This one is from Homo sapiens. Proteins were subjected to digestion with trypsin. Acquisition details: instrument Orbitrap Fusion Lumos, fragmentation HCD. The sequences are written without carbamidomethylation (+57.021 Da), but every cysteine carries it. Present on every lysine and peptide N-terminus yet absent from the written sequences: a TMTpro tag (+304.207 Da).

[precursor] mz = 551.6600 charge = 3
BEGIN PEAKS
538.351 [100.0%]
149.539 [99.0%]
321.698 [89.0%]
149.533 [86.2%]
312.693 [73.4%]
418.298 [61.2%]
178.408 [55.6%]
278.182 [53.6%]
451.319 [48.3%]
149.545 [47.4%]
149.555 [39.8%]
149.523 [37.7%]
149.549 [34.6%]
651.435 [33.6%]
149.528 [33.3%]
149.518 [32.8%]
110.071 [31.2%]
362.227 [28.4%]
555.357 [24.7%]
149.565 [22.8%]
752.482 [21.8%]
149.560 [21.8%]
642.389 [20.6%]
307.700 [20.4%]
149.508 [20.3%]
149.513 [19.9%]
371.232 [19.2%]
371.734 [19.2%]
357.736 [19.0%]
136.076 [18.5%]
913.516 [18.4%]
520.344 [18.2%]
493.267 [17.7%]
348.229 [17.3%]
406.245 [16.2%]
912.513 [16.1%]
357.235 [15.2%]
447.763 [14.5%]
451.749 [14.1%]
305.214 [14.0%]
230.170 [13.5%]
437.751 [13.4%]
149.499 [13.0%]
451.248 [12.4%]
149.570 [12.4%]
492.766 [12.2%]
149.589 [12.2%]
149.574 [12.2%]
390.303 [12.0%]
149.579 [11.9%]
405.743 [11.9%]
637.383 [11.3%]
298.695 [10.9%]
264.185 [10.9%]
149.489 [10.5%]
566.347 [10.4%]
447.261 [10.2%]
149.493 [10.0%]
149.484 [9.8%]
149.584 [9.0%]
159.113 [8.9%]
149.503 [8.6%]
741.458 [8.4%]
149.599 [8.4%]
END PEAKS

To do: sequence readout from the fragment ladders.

The precursor appears at m/z 551.6600 with charge 3+; its neutral mass is 1651.958 Da.

The y-ion series, read from the C-terminus, with a start of 19.018 (water plus a proton):
y1 451.319: +432.301 = K(+304.21)
y2 538.351: +87.032 = S
y3 651.435: +113.084 = L/I
y4 752.482: +101.047 = T
y5 912.513: +160.031 = C(+57.02)
End of the y ladder to MH+: 740.45 = unidentified residues

b-ion series, N-terminus onward, starting at 1.007 (a proton):
b1 418.298: +417.291 = L/I with the terminal +304.21
b2 555.357: +137.059 = H
b3 642.389: +87.032 = S
b4 741.458: +99.069 = V

The peptide matched here is LHSVCTLSK; its mass is calculated as 1651.958 Da. Telling L from I takes more than these masses.

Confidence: 99%
Identified fragments: 538.351 y2 | 321.698 b3^2 | 312.693 b3-H2O^2 | 418.298 b1 | 278.182 b2^2 | 451.319 y1 | 651.435 y3 | 110.071 imm. H | 362.227 b4-H2O^2 | 555.357 b2 | 752.482 y4 | 642.389 b3 | 371.232 b4^2 | 913.516 y5 iso1 | 520.344 y2-H2O | 912.513 y5 | 451.749 b5^2 iso1 | 305.214 intact tag | 451.248 b5^2 | 492.766 b6-H2O^2 | 390.303 a1 | 741.458 b4